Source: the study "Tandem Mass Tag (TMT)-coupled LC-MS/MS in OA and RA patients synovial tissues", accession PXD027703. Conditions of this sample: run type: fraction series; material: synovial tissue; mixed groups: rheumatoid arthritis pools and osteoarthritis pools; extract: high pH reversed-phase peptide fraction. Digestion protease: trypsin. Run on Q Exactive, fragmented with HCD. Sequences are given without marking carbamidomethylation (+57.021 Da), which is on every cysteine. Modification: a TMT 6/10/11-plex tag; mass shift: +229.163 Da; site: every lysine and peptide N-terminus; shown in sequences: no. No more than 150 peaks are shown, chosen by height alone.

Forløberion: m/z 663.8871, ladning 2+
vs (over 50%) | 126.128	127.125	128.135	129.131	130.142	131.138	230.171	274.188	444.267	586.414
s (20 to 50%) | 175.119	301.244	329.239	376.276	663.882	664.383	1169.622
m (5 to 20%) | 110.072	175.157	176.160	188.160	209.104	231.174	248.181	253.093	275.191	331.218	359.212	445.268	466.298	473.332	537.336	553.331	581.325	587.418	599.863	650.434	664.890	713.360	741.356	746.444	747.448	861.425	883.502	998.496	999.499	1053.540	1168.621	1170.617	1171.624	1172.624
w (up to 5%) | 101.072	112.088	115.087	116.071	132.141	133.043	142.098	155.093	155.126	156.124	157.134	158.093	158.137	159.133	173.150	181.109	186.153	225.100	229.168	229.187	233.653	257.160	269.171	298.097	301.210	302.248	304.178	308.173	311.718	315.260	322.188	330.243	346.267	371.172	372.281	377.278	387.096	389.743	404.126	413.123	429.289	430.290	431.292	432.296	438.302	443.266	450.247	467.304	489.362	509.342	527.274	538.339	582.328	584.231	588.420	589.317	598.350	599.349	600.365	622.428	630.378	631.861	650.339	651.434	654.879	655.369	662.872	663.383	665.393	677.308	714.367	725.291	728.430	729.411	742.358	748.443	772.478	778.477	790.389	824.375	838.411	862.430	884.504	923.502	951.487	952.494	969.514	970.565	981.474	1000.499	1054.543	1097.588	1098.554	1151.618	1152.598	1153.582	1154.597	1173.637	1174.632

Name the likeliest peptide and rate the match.
VDHCPIK (0.99)

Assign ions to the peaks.
376.276 y_1, 489.362 y_2, 586.414 y_3, 746.444 y_4, 883.502 y_5, 329.239 b_1, 444.267 b_2, 581.325 b_3, 741.356 b_4, 838.411 b_5, 951.487 b_6, 728.430 y_4-H2O, 729.411 y_4-NH3, 301.244 a_1, 553.331 a_3, 713.360 a_4, 923.502 a_6, 654.879 parent-H2O++, 655.369 parent-NH3++, 663.882 parent++, 413.123 int. DHC, 110.072 H immonium, 133.043 C(cam) immonium, 230.171 whole tag, 126.128 reporter ion, 127.125 reporter ion, 128.135 reporter ion, 129.131 reporter ion, 130.142 reporter ion, 131.138 reporter ion, 132.141 reporter ion iso1, 231.174 whole tag iso1, 302.248 a_1 iso1, 330.243 b_1 iso1, 377.278 y_1 iso1, 445.268 b_2 iso1, 582.328 b_3 iso1, 587.418 y_3 iso1, 588.420 y_3 iso2, 664.383 parent++ iso1, 664.890 parent++ iso2, 665.393 parent++ iso3, 714.367 a_4 iso1, 742.358 b_4 iso1, 747.448 y_4 iso1, 884.504 y_5 iso1, 952.494 b_6 iso1

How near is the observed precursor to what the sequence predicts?
Since the calculated m/z is 663.8838, the error works out to +4.9 ppm.

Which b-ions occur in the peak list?
b1, b2, b3, b4, b5 and b6.

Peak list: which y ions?
y1, y2, y3, y4 and y5.

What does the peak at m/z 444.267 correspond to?
Peak m/z 444.267 -> b_2: the first 2 residues (VD), charge 1+.